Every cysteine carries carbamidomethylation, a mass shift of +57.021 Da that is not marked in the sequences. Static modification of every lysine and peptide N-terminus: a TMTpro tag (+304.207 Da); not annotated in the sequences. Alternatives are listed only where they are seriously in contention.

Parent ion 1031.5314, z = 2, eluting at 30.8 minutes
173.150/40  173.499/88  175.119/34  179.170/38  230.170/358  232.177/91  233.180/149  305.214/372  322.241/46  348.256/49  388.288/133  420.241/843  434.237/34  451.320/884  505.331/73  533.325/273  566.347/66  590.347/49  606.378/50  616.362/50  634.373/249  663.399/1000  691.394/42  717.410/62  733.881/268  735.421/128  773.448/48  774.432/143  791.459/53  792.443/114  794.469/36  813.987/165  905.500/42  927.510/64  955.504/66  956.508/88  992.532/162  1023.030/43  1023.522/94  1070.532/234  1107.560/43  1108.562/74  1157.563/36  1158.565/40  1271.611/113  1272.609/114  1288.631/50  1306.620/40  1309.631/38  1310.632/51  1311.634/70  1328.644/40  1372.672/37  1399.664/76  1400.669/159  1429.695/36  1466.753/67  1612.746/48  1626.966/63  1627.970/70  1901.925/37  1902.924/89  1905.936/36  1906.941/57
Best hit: DLTTGYDSNQPDK
Estimated confidence: very strong
Modified residues: only the fixed ones
Calculated mass: 2061.0512 Da
Backbone bonds with an ion: 12 of 12
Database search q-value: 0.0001
Protein match: Phosphoglucomutase 2 (Pgm2, F7FLB2)
Organism: Rattus norvegicus
Measured neutral mass: 2061.048 Da
Ion assignments:
173.150/40(?)  173.499/88(?)  175.119/34(?)  179.170/38(?)  230.170/358(?)  232.177/91(?)  233.180/149(?)  305.214/372(cleaved tag)  322.241/46(?)  348.256/49(?)  388.288/133(?)  420.241/843(b1)  434.237/34(?)  451.320/884(y1)  505.331/73(a2)  533.325/273(b2)  566.347/66(y2)  590.347/49(?)  606.378/50(a3)  616.362/50(b3-H2O)  634.373/249(b3)  663.399/1000(y3)  691.394/42(?)  717.410/62(b4-H2O)  733.881/268(?)  735.421/128(b4)  773.448/48(y4-H2O)  774.432/143(b5-H2O)  791.459/53(y4)  792.443/114(b5)  794.469/36(?)  813.987/165(?)  905.500/42(y5)  927.510/64(a6)  955.504/66(b6)  956.508/88(?)  992.532/162(y6)  1023.030/43(?)  1023.522/94(?)  1070.532/234(b7)  1107.560/43(y7)  1108.562/74(?)  1157.563/36(b8)  1158.565/40(b8 isotope)  1271.611/113(b9)  1272.609/114(b9 isotope)  1288.631/50(?)  1306.620/40(?)  1309.631/38(y9-H2O)  1310.632/51(y9-H2O isotope)  1311.634/70(y9-H2O 2nd isotope)  1328.644/40(?)  1372.672/37(?)  1399.664/76(b10)  1400.669/159(?)  1429.695/36(?)  1466.753/67(?)  1612.746/48(?)  1626.966/63(?)  1627.970/70(?)  1901.925/37(?)  1902.924/89(?)  1905.936/36(?)  1906.941/57(?)

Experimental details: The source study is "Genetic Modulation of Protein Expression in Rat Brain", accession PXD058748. Taxon: Rattus norvegicus. Sample conditions: material: whole brain. Protease: trypsin. How were the spectra acquired? On Orbitrap Fusion, using HCD.